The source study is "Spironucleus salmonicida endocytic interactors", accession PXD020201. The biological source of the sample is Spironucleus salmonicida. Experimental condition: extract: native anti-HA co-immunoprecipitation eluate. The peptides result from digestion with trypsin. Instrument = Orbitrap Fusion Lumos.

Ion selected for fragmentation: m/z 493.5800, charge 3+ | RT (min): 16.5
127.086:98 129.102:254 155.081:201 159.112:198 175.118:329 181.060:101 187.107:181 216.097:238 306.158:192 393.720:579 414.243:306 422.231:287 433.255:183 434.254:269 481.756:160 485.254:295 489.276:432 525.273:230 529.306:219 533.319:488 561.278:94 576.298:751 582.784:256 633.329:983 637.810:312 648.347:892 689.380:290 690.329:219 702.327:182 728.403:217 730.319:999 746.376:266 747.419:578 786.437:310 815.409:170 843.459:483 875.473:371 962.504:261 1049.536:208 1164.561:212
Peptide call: VSQDSSQVDVKMR (secure, 99%)
Modifications: none; Molecular formula: C59H103N19O23S; Share of listed intensity explained: 42%; Organism: Spironucleus salmonicida; Order not shown by the fragments: none
Ions assigned: 648.347 (y5+), 747.419 (y6+), 533.319 (y4+), 875.473 (y7+), 175.118 (y1+), 637.810 (y11-H2O++), 434.254 (y3+), 962.504 (y8+), 582.784 (y10++), 216.097 (SQ internal), 525.273 (y9++), 690.329 (y12++), 1164.561 (y10+), 1049.536 (y9+), 159.112 (a2+), 306.158 (y2+), 187.107 (b2+), 481.756 (y8++)